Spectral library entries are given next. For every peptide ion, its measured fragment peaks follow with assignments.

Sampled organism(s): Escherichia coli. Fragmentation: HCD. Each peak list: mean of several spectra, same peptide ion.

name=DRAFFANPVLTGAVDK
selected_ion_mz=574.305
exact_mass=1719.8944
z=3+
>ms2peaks
822.391(1000) [b7+]
703.400(651) [y7+]
169.134(353) [int(PV-CO)]
708.348(329) [b6+]
590.315(306) [y6+]
120.081(284) [imm F]
637.310(257) [b5+]
489.268(193) [y5+]
262.140(184) [y2+]
899.522(173) [y9+]
197.129(159) [int(PV)]
490.246(155) [b4+]
129.103(145) [y1-H2O+]
802.469(136) [y8+]
147.113(124) [y1+]
136.076(122)
450.265(109) [y9++]
680.354(106) [a6+]
230.114(104) [int(TGA)]
211.145(103)
777.369(96)
361.210(96) [y3+]
794.396(89) [a7+]
183.150(82)
229.156(81)
725.374(76)
343.202(71) [y3-H2O+]
244.130(69) [y2-H2O+]
609.316(68) [a5+]
175.119(66)
130.087(63) [y1-NH3+]
186.088(62) [int(AN)]
329.183(58) [int(TGAV)]
215.139(53) [int(LT)]
411.699(52) [b7++]
805.365(51) [b7-NH3+]
460.226(50) [b8++]
557.294(45) [b10-H2O++]
685.388(45) [y7-H2O+]
251.151(45)
226.119(43)
143.118(42) [int(AV-CO)]
432.246(42) [y4+]
707.362(41)
340.680(39)
201.124(39)
310.213(38) [int(PVL)]
305.162(36)
354.678(36) [b6++]
185.165(35)
159.077(35) [int(TG)]
444.210(35)
990.518(33)
389.188(31)
315.204(31)
171.113(31) [int(AV)]
414.273(30)
487.249(30)
403.186(30) [b7-NH3++]
539.319(30) [int(PVLTGA)]
159.092(29)
301.188(29)
277.119(29)
397.702(29)
Est. probability: 0.99

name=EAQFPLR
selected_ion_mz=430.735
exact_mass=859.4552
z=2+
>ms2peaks
86.097(1000) [imm L/I]
385.256(767) [y3+]
72.081(727)
70.066(678) [imm P]
101.071(604) [imm Q]
145.097(593)
175.119(518) [y1+]
120.081(447) [imm F]
129.102(427)
311.135(421) [b3-H2O+]
173.092(367) [a2+]
84.045(364) [imm E-H2O]
147.113(355)
155.082(333)
246.181(330)
532.325(299) [y4+]
84.081(291)
183.077(281) [b2-H2O+]
74.061(232)
185.128(203)
360.029(177)
130.086(157)
231.113(156)
143.118(156)
200.103(154)
244.129(151)
193.132(136)
102.055(135) [a1+]
361.026(125)
197.128(123)
129.066(110)
317.219(108)
171.113(101)
136.076(99)
368.229(98) [y3-NH3+]
201.123(97)
110.072(96)
260.197(92)
104.053(90)
173.128(89)
321.690(88)
288.203(87) [y2+]
157.134(83)
169.134(82)
185.165(82)
199.180(82)
660.382(81) [y5+]
204.134(80)
183.149(78)
141.102(73)
359.029(72)
244.165(71)
643.355(69) [y5-NH3+]
283.140(62)
158.092(62) [y1-NH3+]
228.171(61)
211.144(58)
88.040(57)
215.139(57)
245.128(56)
230.129(54)
116.071(52)
115.087(51)
169.097(50)
Est. probability: 0.99

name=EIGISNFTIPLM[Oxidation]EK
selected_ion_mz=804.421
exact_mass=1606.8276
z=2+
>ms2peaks
633.328(1000) [y5+]
215.139(526) [a2+]
213.160(426)
243.133(426) [b2+]
120.081(390) [imm F]
569.331(372) [y5-CH4SO+]
136.076(353)
129.102(350) [y1-H2O+]
185.165(301)
300.155(292) [b3+]
175.119(284)
143.118(282)
1055.597(266)
319.172(235)
765.358(234)
558.336(229)
927.536(213)
618.286(211)
1066.433(209)
225.123(195) [b2-H2O+]
367.234(191)
531.250(190)
413.167(178)
1195.601(175) [y10+]
197.128(174)
1154.662(171)
147.113(169) [y1+]
847.461(162) [y7+]
671.420(153)
272.171(149)
254.150(148)
282.145(140) [b3-H2O+]
799.479(138)
265.118(137)
455.287(129)
342.203(129)
1283.691(125)
326.244(112)
746.411(111) [y6+]
1396.776(106)
246.091(104)
169.097(102)
1136.594(101)
201.124(99)
1131.599(98) [y10-CH4SO+]
423.190(97) [y3+]
1037.531(96)
1179.523(90)
994.521(88) [y8+]
853.997(87)
1155.651(86)
1038.558(84)
1108.564(84) [y9+]
395.228(83) [b4-H2O+]
1042.684(81)
358.178(78) [int(PLM[Oxidation])]
130.086(76) [y1-NH3+]
258.145(76) [y2-H2O+]
360.133(75)
228.134(74)
473.240(74)
676.370(72)
183.149(70)
202.083(70)
Est. probability: 0.99

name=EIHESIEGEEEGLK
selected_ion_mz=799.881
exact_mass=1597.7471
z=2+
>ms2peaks
110.072(1000) [imm H]
380.192(740) [b3+]
1090.526(650) [y10+]
1219.568(498) [y11+]
362.182(460) [b3-H2O+]
267.108(427) [int(HE)]
301.783(427)
147.113(357) [y1+]
317.218(317) [y3+]
890.409(313) [y8+]
124.505(307)
761.367(300) [y7+]
124.521(277)
124.553(269)
124.514(267)
124.494(260)
509.235(259) [b4+]
678.817(256) [y12++]
215.139(252) [a2+]
129.102(225) [y1-H2O+]
491.224(210) [b4-H2O+]
124.476(209)
446.260(192) [y4+]
124.484(192)
1003.494(188) [y9+]
596.266(182) [b5+]
130.087(176) [y1-NH3+]
578.257(167) [b5-H2O+]
575.303(116) [y5+]
239.114(111) [int(HE-CO)]
249.098(108) [int(HE-H2O)]
691.341(97) [b6-H2O+]
1356.627(86) [y12+]
790.874(83) [parent-H2O++]
1201.557(80) [y11-H2O+]
260.196(75) [y2+]
251.150(68) [int(IH)]
175.119(64)
334.187(59)
820.382(54) [b7-H2O+]
838.394(53) [b7+]
560.246(52)
463.229(47)
872.401(46) [y8-H2O+]
354.141(46) [int(HES)]
481.241(45) [a4+]
673.330(43)
1339.561(42) [b12+]
1024.456(41) [b9+]
709.352(39) [b6+]
279.145(39)
Est. probability: 0.99